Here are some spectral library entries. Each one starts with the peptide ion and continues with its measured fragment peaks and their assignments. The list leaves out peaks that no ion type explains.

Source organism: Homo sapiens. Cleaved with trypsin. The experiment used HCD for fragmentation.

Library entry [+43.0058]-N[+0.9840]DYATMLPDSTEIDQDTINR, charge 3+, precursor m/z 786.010
101.071 = 5 imm Q, 102.055 = 14 imm E,
104.053 = 9 imm M, 136.076 = 100 imm Y,
159.040 = 15 b1, 175.119 = 22 y1,
185.092 = 8 internal-PD-CO, 189.087 = 5 internal-ST,
197.128 = 5 internal-TI-H2O, 199.071 = 5 internal-DT-H2O,
201.123 = 5 internal-ID-CO, 213.086 = 21 internal-PD,
215.139 = 4 internal-TI, 217.082 = 12 internal-DT,
228.134 = 5 internal-IN, 229.119 = 8 internal-ID,
233.095 = 21 internal-TM, 274.066 = 18 b2,
282.108 = 4 internal-PDS-H2O, 289.161 = 15 y2,
300.119 = 10 internal-PDS, 326.171 = 5 internal-LPD,
402.246 = 5 y3, 409.135 = 25 a3,
437.131 = 36 b3, 503.294 = 27 y4,
508.166 = 16 b4, 530.208 = 12 internal-PDSTE,
591.204 = 45 b5-H2O, 600.313 = 21 y5-H2O,
609.213 = 13 b5, 618.320 = 22 y5,
722.245 = 18 b6-H2O, 743.343 = 5 y13-H2O++,
743.840 = 10 y13-NH3++, 746.379 = 22 y6,
752.347 = 34 y13++, 808.891 = 11 y14++,
861.402 = 44 y7, 974.492 = 28 y8,
1103.531 = 9 y9, 1204.577 = 5 y10,
1291.602 = 12 y11, 1406.632 = 8 y12,
1503.693 = 24 y13
Confidence: 99%

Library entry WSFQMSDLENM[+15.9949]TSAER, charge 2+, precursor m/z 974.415
120.081 = 73 imm F, 159.091 = 69 imm W,
175.119 = 27 y1, 235.108 = 12 internal-SF,
246.122 = 17 a2, 256.107 = 25 b2-H2O,
274.118 = 55 b2, 276.134 = 70 internal-FQ,
304.161 = 15 y2, 363.165 = 26 internal-SFQ,
375.198 = 19 y3, 403.176 = 48 b3-H2O,
462.231 = 48 y4, 494.208 = 12 internal-SFQM,
532.216 = 22 b4-NH3, 549.243 = 21 b4,
563.275 = 50 y5, 680.281 = 16 b5,
760.355 = 20 y7-CH4SO, 824.349 = 77 y7,
889.405 = 20 y8-CH4SO, 953.397 = 72 y8,
1002.478 = 14 y9-CH4SO, 1066.477 = 48 y9,
1181.514 = 55 y10, 1204.548 = 73 y11-CH4SO,
1268.536 = 100 y11, 1335.574 = 53 y12-CH4SO,
1399.578 = 79 y12
Confidence: 99%

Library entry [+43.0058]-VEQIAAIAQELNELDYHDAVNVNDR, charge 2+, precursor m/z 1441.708
143.083 = 12 b1, 175.120 = 17 y1,
229.119 = 10 internal-LD, 240.099 = 10 internal-EQ-H2O,
258.110 = 49 internal-EQ, 272.126 = 36 b2,
357.178 = 16 internal-ELN, 400.184 = 100 b3,
404.189 = 12 y3, 442.233 = 12 internal-EQIA,
485.271 = 13 a4, 496.244 = 12 b4-NH3,
513.270 = 95 b4, 567.282 = 15 b5-NH3,
584.307 = 98 b5, 617.305 = 32 y5,
655.345 = 34 b6, 768.428 = 13 b7,
787.408 = 62 y7, 902.439 = 38 y8,
1039.497 = 36 y9, 1058.001 = 10 y18++,
1202.560 = 65 y10, 1317.589 = 19 y11
Confidence: 99%

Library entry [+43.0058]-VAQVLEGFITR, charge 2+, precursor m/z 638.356
120.081 = 3 imm F, 143.081 = 23 b1,
175.119 = 4 y1, 200.103 = 22 internal-AQ,
200.141 = 2 internal-QV-CO, 214.118 = 17 b2,
228.134 = 2 internal-QV, 276.166 = 4 y2,
299.172 = 19 internal-AQV, 325.151 = 4 b3-NH3,
342.176 = 28 b3, 389.251 = 9 y3,
419.227 = 3 internal-GFIT, 441.245 = 21 b4,
522.795 = 10 y9-H2O++, 536.317 = 8 y4,
593.340 = 48 y5, 722.381 = 52 y6,
835.466 = 100 y7, 934.533 = 53 y8,
1045.563 = 7 y9-NH3, 1062.589 = 10 y9,
1133.635 = 19 y10
Confidence: 99%